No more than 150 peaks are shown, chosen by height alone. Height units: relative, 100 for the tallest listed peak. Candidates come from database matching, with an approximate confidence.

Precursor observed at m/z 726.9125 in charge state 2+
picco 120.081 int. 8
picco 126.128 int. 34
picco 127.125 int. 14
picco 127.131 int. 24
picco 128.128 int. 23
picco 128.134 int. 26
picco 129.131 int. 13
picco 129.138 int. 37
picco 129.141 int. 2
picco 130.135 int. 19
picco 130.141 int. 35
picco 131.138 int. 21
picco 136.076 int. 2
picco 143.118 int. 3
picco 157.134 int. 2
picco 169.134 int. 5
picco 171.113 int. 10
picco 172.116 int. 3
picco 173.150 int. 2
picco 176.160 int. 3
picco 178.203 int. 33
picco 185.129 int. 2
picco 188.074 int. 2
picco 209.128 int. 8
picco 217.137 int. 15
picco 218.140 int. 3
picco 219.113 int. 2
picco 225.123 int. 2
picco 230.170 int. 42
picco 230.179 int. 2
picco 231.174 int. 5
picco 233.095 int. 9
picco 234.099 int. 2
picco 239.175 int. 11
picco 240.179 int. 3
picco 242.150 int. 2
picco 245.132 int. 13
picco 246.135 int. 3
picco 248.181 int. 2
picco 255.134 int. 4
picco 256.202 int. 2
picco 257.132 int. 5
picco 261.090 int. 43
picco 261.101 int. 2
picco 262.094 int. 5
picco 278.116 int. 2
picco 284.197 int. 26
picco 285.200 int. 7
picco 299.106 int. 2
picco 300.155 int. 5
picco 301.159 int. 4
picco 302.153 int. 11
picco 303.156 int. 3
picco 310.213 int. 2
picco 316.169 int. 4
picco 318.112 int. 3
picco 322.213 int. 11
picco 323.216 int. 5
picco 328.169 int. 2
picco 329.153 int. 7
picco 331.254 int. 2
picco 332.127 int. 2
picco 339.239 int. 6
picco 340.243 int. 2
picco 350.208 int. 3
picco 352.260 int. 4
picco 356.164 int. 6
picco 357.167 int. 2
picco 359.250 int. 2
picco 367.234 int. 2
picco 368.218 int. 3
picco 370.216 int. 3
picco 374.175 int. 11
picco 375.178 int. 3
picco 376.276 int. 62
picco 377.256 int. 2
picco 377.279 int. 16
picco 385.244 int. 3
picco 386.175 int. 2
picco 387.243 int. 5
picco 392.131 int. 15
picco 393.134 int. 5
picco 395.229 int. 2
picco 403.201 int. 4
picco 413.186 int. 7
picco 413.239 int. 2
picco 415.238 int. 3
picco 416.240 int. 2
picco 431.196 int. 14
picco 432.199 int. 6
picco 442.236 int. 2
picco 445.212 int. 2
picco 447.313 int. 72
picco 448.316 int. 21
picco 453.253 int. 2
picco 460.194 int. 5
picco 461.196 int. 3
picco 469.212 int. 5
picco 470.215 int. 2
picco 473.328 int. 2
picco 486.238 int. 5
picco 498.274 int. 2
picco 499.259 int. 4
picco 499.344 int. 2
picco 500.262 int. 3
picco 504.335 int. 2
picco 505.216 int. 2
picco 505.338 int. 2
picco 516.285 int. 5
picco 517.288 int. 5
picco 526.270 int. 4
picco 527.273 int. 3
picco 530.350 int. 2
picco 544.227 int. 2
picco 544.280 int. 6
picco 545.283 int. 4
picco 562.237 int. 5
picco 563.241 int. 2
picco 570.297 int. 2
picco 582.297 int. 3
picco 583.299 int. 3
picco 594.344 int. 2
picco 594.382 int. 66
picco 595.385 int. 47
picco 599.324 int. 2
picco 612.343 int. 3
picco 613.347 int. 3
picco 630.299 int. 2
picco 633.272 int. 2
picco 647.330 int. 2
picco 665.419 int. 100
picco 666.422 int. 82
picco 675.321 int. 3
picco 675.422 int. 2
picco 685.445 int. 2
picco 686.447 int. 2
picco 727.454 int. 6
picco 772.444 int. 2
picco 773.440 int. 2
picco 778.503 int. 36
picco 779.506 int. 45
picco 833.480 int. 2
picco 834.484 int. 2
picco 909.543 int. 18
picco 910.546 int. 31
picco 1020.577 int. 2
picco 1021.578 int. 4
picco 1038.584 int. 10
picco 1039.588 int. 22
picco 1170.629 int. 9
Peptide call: LGLMEMIAFAK(tmt) - firm, 99%
Chemical formula: C64[13C]4H114N13[15N]O16S2 | Precursor error: +1.5 ppm | Matched intensity: 74% | Bonds covered: 9 of 10 | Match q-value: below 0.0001 | Observed mass: 1451.810 Da | Order taken from the database: L1-G2
Annotation: 120.08 = F immonium | 126.13 = reporter | 127.13 = reporter | 127.13 = reporter | 128.13 = reporter | 128.13 = reporter | 129.13 = reporter | 129.14 = reporter | 129.14 = reporter | 130.14 = reporter | 130.14 = reporter | 131.14 = reporter | 143.12 = a2 | 157.13 = internal IA-CO | 171.11 = b2 | 185.13 = internal IA | 217.14 = internal LM-CO | 218.14 = internal LM-CO isotope | 219.11 = internal AF | 230.17 = whole tag | 231.17 = whole tag isotope | 233.10 = internal ME-CO | 234.10 = internal ME-CO isotope | 245.13 = internal LM | 246.14 = internal LM isotope | 256.20 = a3 | 261.09 = internal ME | 262.09 = internal ME isotope | 284.20 = b3 | 285.20 = b3 isotope | 302.15 = internal GLM | 303.16 = internal GLM isotope | 316.17 = internal MIA | 356.16 = internal LME-H2O | 357.17 = internal LME-H2O isotope | 359.25 = y1-NH3 | 374.18 = internal LME | 375.18 = internal LME isotope | 376.28 = y1 | 377.28 = y1 isotope | 387.24 = a4 | 392.13 = internal MEM | 393.13 = internal MEM isotope | 415.24 = b4 | 431.20 = internal GLME | 432.20 = internal GLME isotope | 445.21 = internal EMIA | 447.31 = y2 | 448.32 = y2 isotope | 505.22 = internal LMEM | 516.29 = a5 | 526.27 = b5-H2O | 527.27 = b5-H2O isotope | 544.28 = b5 | 545.28 = b5 isotope | 594.38 = y3 | 595.39 = y3 isotope | 647.33 = a6 | 665.42 = y4 | 666.42 = y4 isotope | 675.32 = b6 | 778.50 = y5 | 909.54 = y6 | 1020.58 = y7-H2O | 1038.58 = y7

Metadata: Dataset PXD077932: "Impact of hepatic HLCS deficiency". The sample is from Mus musculus. Sample details: run type: fraction series; material: liver; genotype: Hlcs floxed; time: 24 h fasted; tmt mix: eGFP-injected control and iCre-injected Hlcs liver knockout; fraction: 12. Proteins were subjected to digestion with trypsin. The measurements used Orbitrap Fusion Lumos as the mass spectrometer and HCD for fragmentation.